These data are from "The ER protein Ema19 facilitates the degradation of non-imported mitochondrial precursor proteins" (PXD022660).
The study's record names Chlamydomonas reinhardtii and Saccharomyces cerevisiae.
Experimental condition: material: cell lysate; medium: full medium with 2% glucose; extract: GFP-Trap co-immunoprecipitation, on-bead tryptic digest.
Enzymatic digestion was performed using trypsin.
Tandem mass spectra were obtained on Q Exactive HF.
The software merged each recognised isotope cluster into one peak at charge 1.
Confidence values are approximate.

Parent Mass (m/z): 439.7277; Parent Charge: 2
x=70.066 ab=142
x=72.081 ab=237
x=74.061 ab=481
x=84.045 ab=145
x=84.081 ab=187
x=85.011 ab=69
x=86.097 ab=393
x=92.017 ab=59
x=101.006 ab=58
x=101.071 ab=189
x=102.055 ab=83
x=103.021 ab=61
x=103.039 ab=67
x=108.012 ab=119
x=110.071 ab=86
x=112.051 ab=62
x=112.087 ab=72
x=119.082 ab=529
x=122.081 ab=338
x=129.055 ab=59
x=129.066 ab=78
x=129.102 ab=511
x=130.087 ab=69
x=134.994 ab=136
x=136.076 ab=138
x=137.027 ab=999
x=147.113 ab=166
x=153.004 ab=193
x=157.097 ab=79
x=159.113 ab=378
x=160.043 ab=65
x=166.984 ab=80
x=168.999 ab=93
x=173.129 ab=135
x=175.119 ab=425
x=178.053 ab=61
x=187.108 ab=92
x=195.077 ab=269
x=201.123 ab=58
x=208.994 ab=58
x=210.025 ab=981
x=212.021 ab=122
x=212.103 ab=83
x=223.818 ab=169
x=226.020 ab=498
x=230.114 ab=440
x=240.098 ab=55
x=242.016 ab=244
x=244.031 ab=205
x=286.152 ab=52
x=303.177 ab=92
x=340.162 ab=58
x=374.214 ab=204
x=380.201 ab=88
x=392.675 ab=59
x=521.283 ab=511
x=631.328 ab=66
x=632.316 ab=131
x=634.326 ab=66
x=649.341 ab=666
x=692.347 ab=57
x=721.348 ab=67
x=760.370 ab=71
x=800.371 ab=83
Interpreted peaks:
mz,ion
175.119,y1 +R
303.177,y2 +Q
374.214,y3 +A
521.283,y4 +F
649.341,y5 +Q
230.114,b2 +TQ
286.152,y2-NH3
632.316,y5-NH3
760.370,y6-NH3
212.103,b2-H2O
340.162,b3-H2O
74.061,a1
84.045,imm. Q-NH3
101.071,imm. Q
112.087,imm. R-NH3
Leading candidate: TQQFAQR, secure
Modifications: none; Monoisotopic mass: 877.4406 Da; Precursor error: +0.3 ppm; Organism: Saccharomyces cerevisiae; Measured neutral mass: 877.441 Da